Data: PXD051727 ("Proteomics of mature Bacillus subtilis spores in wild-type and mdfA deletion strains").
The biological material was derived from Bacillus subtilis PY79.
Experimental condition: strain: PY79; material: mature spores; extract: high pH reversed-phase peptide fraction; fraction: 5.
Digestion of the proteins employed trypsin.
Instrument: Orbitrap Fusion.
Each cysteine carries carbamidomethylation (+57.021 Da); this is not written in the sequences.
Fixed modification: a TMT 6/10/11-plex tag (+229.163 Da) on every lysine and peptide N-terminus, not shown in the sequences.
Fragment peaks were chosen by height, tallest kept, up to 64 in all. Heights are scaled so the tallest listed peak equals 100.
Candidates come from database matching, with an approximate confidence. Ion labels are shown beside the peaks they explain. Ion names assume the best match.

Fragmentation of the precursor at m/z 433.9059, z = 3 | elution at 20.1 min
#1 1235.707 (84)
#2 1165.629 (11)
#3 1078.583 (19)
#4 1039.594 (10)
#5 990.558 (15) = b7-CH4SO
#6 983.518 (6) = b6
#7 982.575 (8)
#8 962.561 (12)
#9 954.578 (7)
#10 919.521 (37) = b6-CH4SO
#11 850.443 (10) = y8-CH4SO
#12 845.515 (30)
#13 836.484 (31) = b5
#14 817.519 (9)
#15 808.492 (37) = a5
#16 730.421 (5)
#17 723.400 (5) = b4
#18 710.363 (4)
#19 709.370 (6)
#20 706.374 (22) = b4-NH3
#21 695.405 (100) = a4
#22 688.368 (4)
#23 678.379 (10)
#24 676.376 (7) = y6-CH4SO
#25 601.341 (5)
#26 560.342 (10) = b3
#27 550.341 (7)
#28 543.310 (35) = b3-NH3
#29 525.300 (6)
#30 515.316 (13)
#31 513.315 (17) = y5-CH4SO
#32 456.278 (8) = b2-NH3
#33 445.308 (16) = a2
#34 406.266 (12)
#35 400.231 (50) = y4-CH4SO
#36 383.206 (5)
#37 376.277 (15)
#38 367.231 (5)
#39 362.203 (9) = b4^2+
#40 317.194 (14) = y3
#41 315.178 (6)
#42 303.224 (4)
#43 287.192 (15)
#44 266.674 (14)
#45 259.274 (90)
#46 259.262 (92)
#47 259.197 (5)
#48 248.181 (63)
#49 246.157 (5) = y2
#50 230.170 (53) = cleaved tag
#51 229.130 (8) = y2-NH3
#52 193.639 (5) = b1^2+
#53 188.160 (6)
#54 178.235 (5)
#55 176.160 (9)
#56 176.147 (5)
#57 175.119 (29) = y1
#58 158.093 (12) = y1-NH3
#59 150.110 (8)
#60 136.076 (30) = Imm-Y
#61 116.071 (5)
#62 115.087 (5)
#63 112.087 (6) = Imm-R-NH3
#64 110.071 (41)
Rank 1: RSSYLM(ox)AAR
Assignment confidence: secure, 99%
Chemical formula: C52[13C]4H95N16[15N]O16S
Theoretical neutral mass: 1298.6968 Da
Error: -0.7 ppm
Intensity explained: 47%
Backbone bonds with an ion: 7 of 8
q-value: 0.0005
Protein's organism: Bacillus subtilis
Neutral mass: 1298.696 Da
Residues the ladder does not order: none